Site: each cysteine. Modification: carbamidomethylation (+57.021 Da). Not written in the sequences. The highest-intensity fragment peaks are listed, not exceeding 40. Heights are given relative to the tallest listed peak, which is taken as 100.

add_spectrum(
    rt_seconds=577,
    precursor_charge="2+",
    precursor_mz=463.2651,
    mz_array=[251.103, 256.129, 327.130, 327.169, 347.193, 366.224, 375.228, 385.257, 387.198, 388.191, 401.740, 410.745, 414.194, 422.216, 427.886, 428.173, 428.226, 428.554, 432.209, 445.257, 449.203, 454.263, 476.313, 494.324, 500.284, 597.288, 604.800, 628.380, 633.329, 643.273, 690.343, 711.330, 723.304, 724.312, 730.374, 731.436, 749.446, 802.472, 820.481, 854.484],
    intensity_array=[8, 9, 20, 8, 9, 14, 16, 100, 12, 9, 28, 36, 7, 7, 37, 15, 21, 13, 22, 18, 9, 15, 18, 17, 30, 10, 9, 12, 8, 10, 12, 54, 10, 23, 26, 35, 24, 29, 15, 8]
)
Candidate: APERSPLR
Reliability: 0.90
Mods: none
Formula: C39H68N14O12
Calculated monoisotopic mass: 924.5141 Da
Precursor error: +1.7 ppm
Organism: Myxococcus xanthus
Order not shown by the fragments: P2-E3, R4-S5, P6-R8
Peak identities: y3 at 385.257, y5 at 628.380, y7 at 854.484, parent-H2O^2+ at 454.263

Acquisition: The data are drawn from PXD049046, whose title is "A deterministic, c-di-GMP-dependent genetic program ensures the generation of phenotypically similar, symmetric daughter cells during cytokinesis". organism=Myxococcus xanthus. Recorded for this sample: material: cells; treatment: biotin 100 µM and cephalexin 35 µg/ml; time: 4 h; medium: 1% CTT liquid medium; extract: streptavidin enrichment of biotinylated proteins, on-bead tryptic digest. Enzyme: trypsin. Run on Orbitrap Exploris 480, fragmented with HCD.